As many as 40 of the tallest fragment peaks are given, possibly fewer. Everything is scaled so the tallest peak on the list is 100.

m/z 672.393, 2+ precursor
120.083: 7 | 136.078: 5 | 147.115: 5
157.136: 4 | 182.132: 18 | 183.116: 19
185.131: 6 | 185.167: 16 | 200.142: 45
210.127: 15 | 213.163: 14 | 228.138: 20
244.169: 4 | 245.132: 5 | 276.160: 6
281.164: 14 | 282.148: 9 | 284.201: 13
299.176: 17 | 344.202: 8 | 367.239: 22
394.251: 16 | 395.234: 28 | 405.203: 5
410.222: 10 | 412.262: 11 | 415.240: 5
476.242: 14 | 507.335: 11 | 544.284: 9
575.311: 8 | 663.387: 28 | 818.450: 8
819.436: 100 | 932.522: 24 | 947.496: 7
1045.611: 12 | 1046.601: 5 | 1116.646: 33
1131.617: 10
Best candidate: QVALLPFVAEEK
Confidence: very high, 99%
Next best: n/a
Modifications: none
Monoisotopic mass: 1342.7497 Da
Order not shown by the fragments: Q1-V2, P6-F7
Ion assignments:
120.083: 7 imm(F) | 136.078: 5 none | 147.115: 5 y1
157.136: 4 internal-AL-CO | 182.132: 18 none | 183.116: 19 none
185.131: 6 internal-AL | 185.167: 16 none | 200.142: 45 a2
210.127: 15 b2-H2O | 213.163: 14 none | 228.138: 20 b2
244.169: 4 none | 245.132: 5 internal-PF | 276.160: 6 y2
281.164: 14 b3-H2O | 282.148: 9 b3-NH3 | 284.201: 13 none
299.176: 17 b3 | 344.202: 8 internal-PFV | 367.239: 22 none
394.251: 16 b4-H2O | 395.234: 28 b4-NH3 | 405.203: 5 y3
410.222: 10 y7^2 | 412.262: 11 b4 | 415.240: 5 internal-PFVA
476.242: 14 y4 | 507.335: 11 b5-H2O | 544.284: 9 internal-PFVAE
575.311: 8 y5 | 663.387: 28 parent-H2O^2 | 818.450: 8 none
819.436: 100 y7 | 932.522: 24 y8 | 947.496: 7 none
1045.611: 12 y9 | 1046.601: 5 none | 1116.646: 33 y10
1131.617: 10 none
Probably mixed in: LVALEGLAFDAPK/2 at m/z 672.39, with b2 213.163, y2 244.169, b3 284.201, y8 818.450, y9 947.496, y11 1131.617

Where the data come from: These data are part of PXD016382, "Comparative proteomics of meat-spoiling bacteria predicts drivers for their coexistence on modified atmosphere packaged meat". Sample conditions: material: bacterial cells; medium: meat simulation medium; time: exponential growth phase. The enzyme used for digestion was trypsin. MS/MS on Q Exactive HF-X, fragmentation by HCD.